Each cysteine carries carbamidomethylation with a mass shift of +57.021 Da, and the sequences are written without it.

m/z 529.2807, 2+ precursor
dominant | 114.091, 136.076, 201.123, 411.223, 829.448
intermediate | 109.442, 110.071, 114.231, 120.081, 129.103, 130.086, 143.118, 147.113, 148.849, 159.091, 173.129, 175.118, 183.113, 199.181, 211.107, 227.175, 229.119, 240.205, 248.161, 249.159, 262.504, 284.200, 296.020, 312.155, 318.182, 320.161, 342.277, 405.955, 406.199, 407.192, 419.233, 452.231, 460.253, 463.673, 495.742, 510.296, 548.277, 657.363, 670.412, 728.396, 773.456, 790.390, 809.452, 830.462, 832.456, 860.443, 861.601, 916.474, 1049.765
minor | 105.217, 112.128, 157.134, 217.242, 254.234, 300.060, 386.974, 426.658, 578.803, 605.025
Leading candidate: (ac)-VSTAFVYTK
Confidence: 99%
Mods: acetylation on the N-terminus
Chemical formula: C50H76N10O15
Calculated monoisotopic mass: 1056.5492 Da
Explained intensity: 60%
Protein: Apolipoprotein B-100 (APOB, P04114)
Residues: 3704-3712
Organism: Homo sapiens
Measured neutral mass: 1056.547 Da
Residues the ladder does not order: none
Ion assignments:
y1 147.11
y2 248.16
y3 411.22
y4 510.30
y5 657.36
y6 728.40
y7 829.45
y8 916.47
b2 229.12
b5 548.28
y1-H2O 129.10
y1-NH3 130.09
b2-H2O 211.11
b3-H2O 312.16
a1 114.09
a2 201.12
internal AFV 318.18
internal TAF 320.16
internal STAF 407.19
internal TAFV 419.23
immonium F 120.08
immonium Y 136.08

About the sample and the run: The sample was obtained from Homo sapiens. Proteins were cut into peptides with trypsin. Precursors were fragmented using HCD.